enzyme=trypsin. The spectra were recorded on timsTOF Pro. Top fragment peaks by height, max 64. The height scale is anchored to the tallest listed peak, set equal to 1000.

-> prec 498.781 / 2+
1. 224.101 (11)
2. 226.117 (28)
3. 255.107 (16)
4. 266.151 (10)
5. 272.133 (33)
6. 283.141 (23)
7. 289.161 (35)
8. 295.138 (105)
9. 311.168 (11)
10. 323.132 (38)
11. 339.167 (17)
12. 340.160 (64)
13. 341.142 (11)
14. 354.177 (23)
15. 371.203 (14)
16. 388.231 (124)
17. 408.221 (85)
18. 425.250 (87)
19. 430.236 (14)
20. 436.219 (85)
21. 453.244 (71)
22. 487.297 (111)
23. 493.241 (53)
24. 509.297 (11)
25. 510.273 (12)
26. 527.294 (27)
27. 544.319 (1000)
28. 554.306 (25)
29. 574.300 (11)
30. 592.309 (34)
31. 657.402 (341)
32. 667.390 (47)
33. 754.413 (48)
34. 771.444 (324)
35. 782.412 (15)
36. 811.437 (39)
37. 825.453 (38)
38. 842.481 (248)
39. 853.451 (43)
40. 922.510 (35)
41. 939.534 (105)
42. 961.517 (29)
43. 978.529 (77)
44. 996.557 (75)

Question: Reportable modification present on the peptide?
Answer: No reportable modification.

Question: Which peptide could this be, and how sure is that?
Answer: GPANLGVVNR
Estimated confidence: 99%

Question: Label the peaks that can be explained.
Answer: y5 = 544.319; y6 = 657.402; y7 = 771.444; y8 = 842.481; y3 = 388.231; y4 = 487.297; y9 = 939.534; a5 = 425.250; b5-NH3 = 436.219; prec = 996.557; b5 = 453.244; b4 = 340.160; b6-NH3 = 493.241; y7-NH3 = 754.413; b4-NH3 = 323.132; y8-NH3 = 825.453; y9-NH3 = 922.510; y2 = 289.161; b7-NH3 = 592.309; y2-NH3 = 272.133; b3 = 226.117; y5-NH3 = 527.294; PAN internal = 283.141; y3-NH3 = 371.203

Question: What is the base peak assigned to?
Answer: It is y5 at m/z 544.319: the last 5 residues (GVVNR), charge 1+.

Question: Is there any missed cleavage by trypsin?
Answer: Missed sites: 0.

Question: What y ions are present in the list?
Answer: y2, y3, y4, y5, y6, y7, y8 and y9.

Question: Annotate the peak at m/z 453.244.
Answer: The ion b5 gives the peak at m/z 453.244; it corresponds to the first 5 residues (GPANL), charge 1+.